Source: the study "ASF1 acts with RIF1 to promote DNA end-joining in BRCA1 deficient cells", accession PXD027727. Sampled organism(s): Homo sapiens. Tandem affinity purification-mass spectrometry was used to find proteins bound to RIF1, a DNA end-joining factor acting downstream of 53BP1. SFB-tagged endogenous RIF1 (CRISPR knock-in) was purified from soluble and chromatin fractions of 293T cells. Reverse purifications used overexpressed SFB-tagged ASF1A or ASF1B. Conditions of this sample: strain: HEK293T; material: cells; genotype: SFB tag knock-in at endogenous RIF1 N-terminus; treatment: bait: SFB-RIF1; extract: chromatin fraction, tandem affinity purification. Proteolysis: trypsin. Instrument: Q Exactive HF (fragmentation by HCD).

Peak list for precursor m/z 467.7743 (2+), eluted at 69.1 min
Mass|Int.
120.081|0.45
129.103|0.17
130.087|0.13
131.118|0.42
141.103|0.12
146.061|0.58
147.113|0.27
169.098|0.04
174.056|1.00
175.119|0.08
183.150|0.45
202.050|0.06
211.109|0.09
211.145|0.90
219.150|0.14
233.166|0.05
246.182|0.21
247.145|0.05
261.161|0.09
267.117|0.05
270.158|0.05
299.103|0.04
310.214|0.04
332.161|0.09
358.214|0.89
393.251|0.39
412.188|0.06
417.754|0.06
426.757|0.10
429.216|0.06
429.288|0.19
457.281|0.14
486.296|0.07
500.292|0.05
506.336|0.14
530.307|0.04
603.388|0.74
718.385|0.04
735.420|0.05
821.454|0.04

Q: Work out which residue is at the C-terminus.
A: K, lysine.

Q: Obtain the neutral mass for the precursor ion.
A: By the relation M = (m/z − 1.00728) × 2, M is 933.534 Da.

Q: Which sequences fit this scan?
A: LW(+31.99)PLFVK (90%)

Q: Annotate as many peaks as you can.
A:
147.113  y1 +K
246.182  y2 +V
393.251  y3 +F
506.336  y4 +L
603.388  y5 +P
821.454  y6 +W(+31.99)
332.161  b2 +LW(+31.99)
429.216  b3 +P
129.103  y1-H2O
130.087  y1-NH3
358.214  internal PLF
457.281  internal PLFV
120.081  Imm-F

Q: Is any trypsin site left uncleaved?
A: Count: 0.

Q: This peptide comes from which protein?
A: Telomere-associated protein RIF1 (RIF1, Q5UIP0), residues 252 to 258.

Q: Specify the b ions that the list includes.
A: b2 and b3.